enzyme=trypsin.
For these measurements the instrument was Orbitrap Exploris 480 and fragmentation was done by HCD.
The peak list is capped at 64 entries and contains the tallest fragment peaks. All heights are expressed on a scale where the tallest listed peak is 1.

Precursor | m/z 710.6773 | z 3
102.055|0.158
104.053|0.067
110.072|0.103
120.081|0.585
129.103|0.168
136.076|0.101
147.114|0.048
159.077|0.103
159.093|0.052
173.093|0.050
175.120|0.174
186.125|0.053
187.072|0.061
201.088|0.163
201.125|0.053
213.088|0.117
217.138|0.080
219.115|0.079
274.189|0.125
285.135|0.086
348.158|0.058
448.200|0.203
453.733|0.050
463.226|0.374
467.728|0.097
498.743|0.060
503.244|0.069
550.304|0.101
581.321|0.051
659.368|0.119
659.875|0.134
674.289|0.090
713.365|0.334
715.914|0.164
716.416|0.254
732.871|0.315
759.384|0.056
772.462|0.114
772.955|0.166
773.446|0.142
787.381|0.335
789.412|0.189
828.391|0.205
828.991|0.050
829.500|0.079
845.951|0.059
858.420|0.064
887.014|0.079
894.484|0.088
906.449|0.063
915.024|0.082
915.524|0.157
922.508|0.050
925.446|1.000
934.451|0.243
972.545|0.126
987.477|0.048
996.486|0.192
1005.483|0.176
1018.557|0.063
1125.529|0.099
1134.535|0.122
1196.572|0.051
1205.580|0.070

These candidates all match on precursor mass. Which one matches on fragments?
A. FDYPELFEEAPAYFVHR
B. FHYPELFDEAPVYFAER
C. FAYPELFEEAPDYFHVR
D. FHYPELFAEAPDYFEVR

(D)
Matched b and y ions per candidate: 2 for A, 8 for B, 3 for C and 21 for D.

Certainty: 0.99
Matched peaks:
* 102.055 = immonium E
* 110.072 = immonium H
* 120.081 = immonium F
* 136.076 = immonium Y
* 173.093 = internal AE-CO
* 175.120 = y1
* 201.088 = internal AE
* 213.088 = internal PD
* 219.115 = internal FA
* 274.189 = y2
* 285.135 = b2
* 348.158 = internal FAE
* 448.200 = b3
* 463.226 = y7^2+
* 467.728 = b7^2+
* 498.743 = y8^2+
* 503.244 = b8^2+
* 550.304 = y4
* 674.289 = b5
* 713.365 = y5
* 759.384 = a6
* 787.381 = b6
* 828.391 = y6
* 906.449 = a7
* 925.446 = y7
* 934.451 = b7
* 987.477 = b8-H2O
* 996.486 = y8
* 1005.483 = b8
* 1125.529 = y9
* 1134.535 = b9
* 1196.572 = y10
* 1205.580 = b10